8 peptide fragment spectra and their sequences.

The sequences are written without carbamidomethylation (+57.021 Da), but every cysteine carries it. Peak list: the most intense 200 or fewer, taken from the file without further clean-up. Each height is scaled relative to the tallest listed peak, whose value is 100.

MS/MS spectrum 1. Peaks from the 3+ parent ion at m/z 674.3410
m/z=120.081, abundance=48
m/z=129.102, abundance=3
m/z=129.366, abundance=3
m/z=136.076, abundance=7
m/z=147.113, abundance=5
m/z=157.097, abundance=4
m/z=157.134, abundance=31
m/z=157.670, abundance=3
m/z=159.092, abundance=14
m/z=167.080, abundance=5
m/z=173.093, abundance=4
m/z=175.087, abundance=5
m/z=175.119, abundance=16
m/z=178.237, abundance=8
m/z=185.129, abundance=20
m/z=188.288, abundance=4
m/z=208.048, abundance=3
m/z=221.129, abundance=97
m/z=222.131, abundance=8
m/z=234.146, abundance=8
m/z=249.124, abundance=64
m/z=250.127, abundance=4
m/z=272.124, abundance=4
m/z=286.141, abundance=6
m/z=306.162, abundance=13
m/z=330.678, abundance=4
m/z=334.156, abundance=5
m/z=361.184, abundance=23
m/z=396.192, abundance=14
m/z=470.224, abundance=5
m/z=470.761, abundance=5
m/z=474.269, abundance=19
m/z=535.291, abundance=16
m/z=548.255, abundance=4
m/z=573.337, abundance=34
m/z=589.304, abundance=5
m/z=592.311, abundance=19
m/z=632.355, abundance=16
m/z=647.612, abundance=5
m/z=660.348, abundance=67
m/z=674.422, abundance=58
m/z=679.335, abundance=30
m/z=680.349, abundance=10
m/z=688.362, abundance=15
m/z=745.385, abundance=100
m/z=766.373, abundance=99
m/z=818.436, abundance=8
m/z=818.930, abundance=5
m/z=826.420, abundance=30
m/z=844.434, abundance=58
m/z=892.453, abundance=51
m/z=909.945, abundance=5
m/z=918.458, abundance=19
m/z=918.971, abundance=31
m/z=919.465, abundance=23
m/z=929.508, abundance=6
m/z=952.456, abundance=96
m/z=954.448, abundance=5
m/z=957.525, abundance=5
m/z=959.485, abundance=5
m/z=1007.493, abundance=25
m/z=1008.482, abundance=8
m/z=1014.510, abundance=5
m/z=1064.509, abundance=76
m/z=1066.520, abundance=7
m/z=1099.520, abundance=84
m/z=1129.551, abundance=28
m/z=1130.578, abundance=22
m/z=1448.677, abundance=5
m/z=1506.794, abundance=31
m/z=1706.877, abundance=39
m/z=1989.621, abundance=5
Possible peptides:
1. YTRPAAPSLGDFGDVLGER - 99%
Theoretical neutral mass: 2020.0014 Da
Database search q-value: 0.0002
Species: Trichoplusia ni
Labelled peaks: 120.081 [imm F], 136.076 [imm Y], 175.119 [y1], 272.124 [internal-GDV], 286.141 [internal-LGD], 330.678 [b6^2], 361.184 [y3], 470.224 [internal-PSLGD], 474.269 [y4], 573.337 [y5], 589.304 [b5], 632.355 [a6], 660.348 [b6], 688.362 [y6], 745.385 [y7], 826.420 [b8-H2O], 844.434 [b8], 892.453 [y8], 957.525 [b9], 1007.493 [y9], 1064.509 [y10], 1129.551 [b11], 1448.677 [b14]

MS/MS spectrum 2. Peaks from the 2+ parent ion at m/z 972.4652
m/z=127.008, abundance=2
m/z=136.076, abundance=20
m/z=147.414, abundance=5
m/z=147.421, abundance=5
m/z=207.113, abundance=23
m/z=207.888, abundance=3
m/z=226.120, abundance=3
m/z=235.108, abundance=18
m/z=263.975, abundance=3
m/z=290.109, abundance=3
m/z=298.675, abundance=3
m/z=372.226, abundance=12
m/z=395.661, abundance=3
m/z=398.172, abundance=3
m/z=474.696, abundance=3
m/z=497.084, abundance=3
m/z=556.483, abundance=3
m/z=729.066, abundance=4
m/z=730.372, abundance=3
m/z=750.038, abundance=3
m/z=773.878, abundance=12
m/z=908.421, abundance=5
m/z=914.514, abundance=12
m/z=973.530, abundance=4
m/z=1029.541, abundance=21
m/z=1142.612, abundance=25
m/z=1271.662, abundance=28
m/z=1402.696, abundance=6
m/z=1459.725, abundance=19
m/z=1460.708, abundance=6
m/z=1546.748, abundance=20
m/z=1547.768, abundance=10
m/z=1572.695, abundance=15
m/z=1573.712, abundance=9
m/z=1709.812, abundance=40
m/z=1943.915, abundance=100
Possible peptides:
1. SFYSGMEIDEERKPQK - 99%
Theoretical neutral mass: 1942.9095 Da
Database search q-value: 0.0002
Species: Trichoplusia ni
Labelled peaks: 136.076 [imm Y], 207.113 [a2], 226.120 [internal-PQ], 235.108 [b2], 372.226 [y3], 398.172 [b3], 730.372 [y12^2], 773.878 [y13^2], 914.514 [y7], 1029.541 [y8], 1142.612 [y9], 1271.662 [y10], 1402.696 [y11], 1459.725 [y12], 1546.748 [y13], 1572.695 [b13], 1573.712 [b13 13C], 1709.812 [y14], 1943.915 [prec]

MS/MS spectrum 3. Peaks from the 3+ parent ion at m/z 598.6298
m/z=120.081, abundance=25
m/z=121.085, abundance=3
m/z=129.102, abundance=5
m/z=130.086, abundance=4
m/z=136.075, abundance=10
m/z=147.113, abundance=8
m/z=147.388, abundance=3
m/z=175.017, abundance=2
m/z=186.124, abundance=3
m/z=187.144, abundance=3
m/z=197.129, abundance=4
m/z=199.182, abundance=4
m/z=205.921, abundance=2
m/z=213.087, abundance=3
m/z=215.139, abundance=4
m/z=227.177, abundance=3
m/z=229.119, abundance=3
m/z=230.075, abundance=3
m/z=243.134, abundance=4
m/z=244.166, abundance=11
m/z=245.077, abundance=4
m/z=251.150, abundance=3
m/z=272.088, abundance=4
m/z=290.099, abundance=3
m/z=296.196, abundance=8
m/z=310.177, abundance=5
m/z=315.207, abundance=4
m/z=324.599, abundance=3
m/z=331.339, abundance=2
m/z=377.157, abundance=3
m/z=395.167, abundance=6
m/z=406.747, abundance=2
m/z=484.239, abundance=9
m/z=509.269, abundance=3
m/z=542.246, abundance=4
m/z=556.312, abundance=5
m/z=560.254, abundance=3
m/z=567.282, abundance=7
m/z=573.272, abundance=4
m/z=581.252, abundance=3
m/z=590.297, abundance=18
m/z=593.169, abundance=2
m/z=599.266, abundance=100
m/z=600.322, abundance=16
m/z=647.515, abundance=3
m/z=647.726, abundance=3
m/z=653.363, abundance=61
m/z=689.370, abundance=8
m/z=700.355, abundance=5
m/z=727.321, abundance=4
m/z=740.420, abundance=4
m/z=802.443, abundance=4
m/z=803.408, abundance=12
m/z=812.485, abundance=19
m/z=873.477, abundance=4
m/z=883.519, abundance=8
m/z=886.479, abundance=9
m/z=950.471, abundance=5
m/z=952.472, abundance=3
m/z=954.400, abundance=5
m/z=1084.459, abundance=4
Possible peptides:
1. ETIDTAGGVFNVQM[Oxidation]APK - 99%
Theoretical neutral mass: 1792.8666 Da
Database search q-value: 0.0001
Species: Trichoplusia ni
Labelled peaks: 120.081 [imm F], 121.085 [imm F 13C], 129.102 [y1-H2O], 130.086 [y1-NH3], 147.113 [y1], 213.087 [b2-H2O], 244.166 [y2], 315.207 [y3], 484.239 [y14^3], 542.246 [b5-H2O], 560.254 [b5], 573.272 [y5-NH3], 590.297 [y5], 689.370 [y6], 727.321 [b8-H2O], 803.408 [y7], 886.479 [y8-CH4SO], 950.471 [y8]

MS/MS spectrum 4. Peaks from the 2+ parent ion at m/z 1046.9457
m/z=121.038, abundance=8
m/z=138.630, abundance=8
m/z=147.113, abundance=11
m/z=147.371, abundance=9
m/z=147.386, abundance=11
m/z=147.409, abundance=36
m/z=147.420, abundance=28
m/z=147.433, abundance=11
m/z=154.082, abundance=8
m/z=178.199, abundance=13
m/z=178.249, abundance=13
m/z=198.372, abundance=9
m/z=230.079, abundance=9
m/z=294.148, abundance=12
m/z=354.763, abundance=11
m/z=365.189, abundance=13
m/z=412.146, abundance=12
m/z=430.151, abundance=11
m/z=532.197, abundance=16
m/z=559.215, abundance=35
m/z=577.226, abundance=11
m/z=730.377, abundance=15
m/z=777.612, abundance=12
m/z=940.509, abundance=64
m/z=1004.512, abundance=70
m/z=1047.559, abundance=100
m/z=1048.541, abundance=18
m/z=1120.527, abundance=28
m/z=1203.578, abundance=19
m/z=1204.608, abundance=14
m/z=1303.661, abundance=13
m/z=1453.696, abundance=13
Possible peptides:
1. EADNFSYM[Oxidation]DPIDQSVAM[Oxidation]K - 90%
Theoretical neutral mass: 2091.8765 Da
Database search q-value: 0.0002
Species: Trichoplusia ni
Labelled peaks: 147.113 [y1], 294.148 [y2], 365.189 [y3], 412.146 [b4-H2O], 430.151 [b4], 559.215 [b5-H2O], 577.226 [b5], 730.377 [y7-CH4SO], 940.509 [y9-CH4SO], 1004.512 [y9]

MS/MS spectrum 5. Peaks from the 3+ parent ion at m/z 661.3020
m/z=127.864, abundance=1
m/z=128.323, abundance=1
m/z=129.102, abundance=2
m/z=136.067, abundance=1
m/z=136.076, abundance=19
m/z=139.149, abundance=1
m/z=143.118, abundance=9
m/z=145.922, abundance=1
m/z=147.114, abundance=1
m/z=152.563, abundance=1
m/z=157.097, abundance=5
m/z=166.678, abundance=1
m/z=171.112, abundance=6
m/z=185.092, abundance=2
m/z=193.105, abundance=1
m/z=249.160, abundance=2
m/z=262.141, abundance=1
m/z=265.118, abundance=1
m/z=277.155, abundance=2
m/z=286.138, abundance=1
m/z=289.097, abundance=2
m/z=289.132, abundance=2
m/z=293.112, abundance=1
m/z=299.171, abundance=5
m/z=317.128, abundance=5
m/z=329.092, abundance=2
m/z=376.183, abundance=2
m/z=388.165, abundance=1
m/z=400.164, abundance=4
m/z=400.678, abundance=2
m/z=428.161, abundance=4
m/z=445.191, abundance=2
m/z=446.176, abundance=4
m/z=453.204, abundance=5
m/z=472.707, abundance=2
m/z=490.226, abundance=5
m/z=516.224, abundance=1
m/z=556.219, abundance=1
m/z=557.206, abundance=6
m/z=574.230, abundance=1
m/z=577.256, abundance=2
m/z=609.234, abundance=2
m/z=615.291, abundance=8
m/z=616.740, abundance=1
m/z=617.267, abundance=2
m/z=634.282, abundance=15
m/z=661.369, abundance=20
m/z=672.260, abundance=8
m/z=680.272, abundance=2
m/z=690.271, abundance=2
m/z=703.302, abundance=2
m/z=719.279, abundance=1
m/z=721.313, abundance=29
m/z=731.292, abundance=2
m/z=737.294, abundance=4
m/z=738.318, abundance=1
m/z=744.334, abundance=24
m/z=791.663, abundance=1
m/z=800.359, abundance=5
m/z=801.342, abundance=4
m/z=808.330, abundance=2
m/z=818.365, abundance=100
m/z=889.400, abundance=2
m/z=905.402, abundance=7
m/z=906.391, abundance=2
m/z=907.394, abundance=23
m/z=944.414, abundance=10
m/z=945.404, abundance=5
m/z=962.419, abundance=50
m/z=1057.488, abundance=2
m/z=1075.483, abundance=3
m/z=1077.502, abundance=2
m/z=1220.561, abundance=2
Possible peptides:
1. AVQCGVEYIGSPSGSNNDK - 99%
Theoretical neutral mass: 1980.8847 Da
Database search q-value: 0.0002
Species: Trichoplusia ni
Labelled peaks: 129.102 [y1-H2O], 136.076 [imm Y], 143.118 [a2], 147.114 [y1], 157.097 [internal-GV], 171.112 [b2], 185.092 [internal-SP], 249.160 [internal-YI-CO], 262.141 [y2], 265.118 [internal-EY-CO], 277.155 [internal-YI], 286.138 [internal-GVE], 289.097 [internal-QC], 289.132 [y5^2], 293.112 [internal-EY], 299.171 [b3], 317.128 [internal-CGV], 376.183 [y3], 388.165 [internal-VQC], 400.678 [y8-H2O^2], 453.204 [y9^2], 472.707 [y10-H2O^2], 490.226 [y4], 516.224 [b5], 577.256 [y5], 615.291 [b6], 634.282 [y6], 703.302 [y7-H2O], 721.313 [y7], 744.334 [b7], 800.359 [y8-H2O], 801.342 [y8-NH3], 818.365 [y8], 889.400 [b8-H2O], 905.402 [y9], 906.391 [y17^2], 907.394 [b8], 944.414 [y10-H2O], 945.404 [y10-NH3], 962.419 [y10], 1057.488 [y11-H2O], 1077.502 [b10], 1220.561 [y12-H2O]

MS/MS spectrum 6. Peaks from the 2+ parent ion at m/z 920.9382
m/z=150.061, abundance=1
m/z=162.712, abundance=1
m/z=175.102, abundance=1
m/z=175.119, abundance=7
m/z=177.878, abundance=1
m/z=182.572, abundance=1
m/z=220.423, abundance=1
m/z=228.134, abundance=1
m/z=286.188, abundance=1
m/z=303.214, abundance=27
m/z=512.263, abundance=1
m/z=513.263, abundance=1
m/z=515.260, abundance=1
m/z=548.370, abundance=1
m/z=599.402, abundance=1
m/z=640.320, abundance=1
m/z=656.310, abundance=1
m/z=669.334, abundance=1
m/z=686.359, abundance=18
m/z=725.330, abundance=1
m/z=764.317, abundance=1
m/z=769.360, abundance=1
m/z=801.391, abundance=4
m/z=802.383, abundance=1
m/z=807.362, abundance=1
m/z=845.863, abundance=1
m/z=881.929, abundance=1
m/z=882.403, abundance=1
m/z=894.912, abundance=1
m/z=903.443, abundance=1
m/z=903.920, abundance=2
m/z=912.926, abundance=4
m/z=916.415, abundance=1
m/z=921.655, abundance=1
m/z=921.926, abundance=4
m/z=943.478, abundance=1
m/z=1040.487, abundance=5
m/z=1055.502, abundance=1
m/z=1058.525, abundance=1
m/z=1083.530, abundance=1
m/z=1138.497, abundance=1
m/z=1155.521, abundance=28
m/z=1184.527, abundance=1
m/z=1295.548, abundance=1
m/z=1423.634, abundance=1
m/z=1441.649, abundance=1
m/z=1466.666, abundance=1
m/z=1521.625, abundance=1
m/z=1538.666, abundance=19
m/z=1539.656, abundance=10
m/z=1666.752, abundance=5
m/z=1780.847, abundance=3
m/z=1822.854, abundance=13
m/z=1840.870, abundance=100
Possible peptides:
1. VQFHQERDDGPNDKR - 90%
Theoretical neutral mass: 1839.8612 Da
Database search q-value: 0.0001
Species: Trichoplusia ni
Labelled peaks: 175.119 [y1], 228.134 [b2], 286.188 [y2-NH3], 303.214 [y2], 512.263 [b4], 515.260 [y4-NH3], 640.320 [b5], 656.310 [y11-H2O^2], 669.334 [y6-NH3], 686.359 [y6], 725.330 [y12-NH3^2], 769.360 [b6], 801.391 [y7], 916.415 [y8], 1040.487 [b8], 1138.497 [b9-NH3], 1155.521 [b9], 1184.527 [y10-NH3], 1423.634 [b12], 1466.666 [y12], 1521.625 [b13-NH3], 1538.666 [b13], 1666.752 [b14], 1840.870 [prec]

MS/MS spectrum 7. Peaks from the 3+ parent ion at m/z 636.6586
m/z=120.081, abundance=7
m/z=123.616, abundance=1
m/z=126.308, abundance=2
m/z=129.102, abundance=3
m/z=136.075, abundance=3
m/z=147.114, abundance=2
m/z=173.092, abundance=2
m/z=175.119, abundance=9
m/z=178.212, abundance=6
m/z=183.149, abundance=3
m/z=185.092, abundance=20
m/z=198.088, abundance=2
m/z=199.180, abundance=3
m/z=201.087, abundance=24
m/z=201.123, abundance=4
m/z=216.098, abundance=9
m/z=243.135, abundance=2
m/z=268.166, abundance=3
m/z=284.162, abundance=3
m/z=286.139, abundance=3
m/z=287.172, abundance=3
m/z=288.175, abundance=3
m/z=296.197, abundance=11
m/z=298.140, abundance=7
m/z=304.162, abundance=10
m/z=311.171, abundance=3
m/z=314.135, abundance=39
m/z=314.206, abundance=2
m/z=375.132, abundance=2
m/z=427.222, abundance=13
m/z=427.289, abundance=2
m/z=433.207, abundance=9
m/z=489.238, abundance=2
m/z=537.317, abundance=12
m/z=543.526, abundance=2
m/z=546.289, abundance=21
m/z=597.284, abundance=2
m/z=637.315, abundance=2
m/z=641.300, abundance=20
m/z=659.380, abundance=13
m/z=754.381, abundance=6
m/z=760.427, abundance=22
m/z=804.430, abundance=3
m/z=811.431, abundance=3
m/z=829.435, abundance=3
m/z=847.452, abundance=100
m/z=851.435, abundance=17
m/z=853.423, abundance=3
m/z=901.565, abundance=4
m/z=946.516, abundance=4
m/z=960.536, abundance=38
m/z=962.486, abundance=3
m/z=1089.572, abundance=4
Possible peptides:
1. LSILQQMDQPIAEYMK - 90%
Theoretical neutral mass: 1906.9533 Da
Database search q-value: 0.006
Labelled peaks: 129.102 [y1-H2O], 136.075 [imm Y], 147.114 [y1], 201.123 [b2], 296.197 [b3-H2O], 314.206 [b3], 427.289 [b4], 641.300 [y5], 754.381 [y6], 851.435 [y7]

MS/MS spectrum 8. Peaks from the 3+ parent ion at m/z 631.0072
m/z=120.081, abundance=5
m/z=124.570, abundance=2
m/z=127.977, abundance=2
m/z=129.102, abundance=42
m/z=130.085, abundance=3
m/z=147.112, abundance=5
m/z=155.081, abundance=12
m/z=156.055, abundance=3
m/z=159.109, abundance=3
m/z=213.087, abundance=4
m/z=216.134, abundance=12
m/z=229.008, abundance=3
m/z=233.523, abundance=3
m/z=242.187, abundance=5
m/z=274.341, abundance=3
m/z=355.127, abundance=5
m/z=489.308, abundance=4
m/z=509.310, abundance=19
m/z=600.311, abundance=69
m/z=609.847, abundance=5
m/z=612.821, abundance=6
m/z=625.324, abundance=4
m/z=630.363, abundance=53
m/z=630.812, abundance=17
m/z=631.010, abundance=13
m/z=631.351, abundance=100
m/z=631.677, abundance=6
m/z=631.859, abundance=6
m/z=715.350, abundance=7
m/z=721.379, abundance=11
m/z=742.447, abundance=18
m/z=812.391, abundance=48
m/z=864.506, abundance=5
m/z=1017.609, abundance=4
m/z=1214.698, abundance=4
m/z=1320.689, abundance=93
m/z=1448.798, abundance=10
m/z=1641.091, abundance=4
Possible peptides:
1. [Gln->pyro-Glu]-QAFLKPPVSKPDPQEAR - 90%
Theoretical neutral mass: 1889.9999 Da
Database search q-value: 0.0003
Species: Trichoplusia ni
Labelled peaks: 120.081 [imm F], 155.081 [a2], 213.087 [internal-PD], 216.134 [internal-SK], 242.187 [internal-LK], 509.310 [internal-PPVSK], 600.311 [y5], 625.324 [prec-NH3^3], 631.010 [prec^3], 715.350 [y6], 812.391 [y7], 864.506 [b8], 1320.689 [y12], 1448.798 [y13]

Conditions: Species in the dataset: Spodoptera frugiperda and Trichoplusia ni. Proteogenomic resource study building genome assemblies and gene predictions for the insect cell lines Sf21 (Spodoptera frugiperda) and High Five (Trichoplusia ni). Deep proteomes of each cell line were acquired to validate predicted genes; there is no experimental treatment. Peptides were produced with trypsin as the protease. These are deconvoluted peaks, so an ion of higher charge, the precursor included, can appear at its 1+ m/z.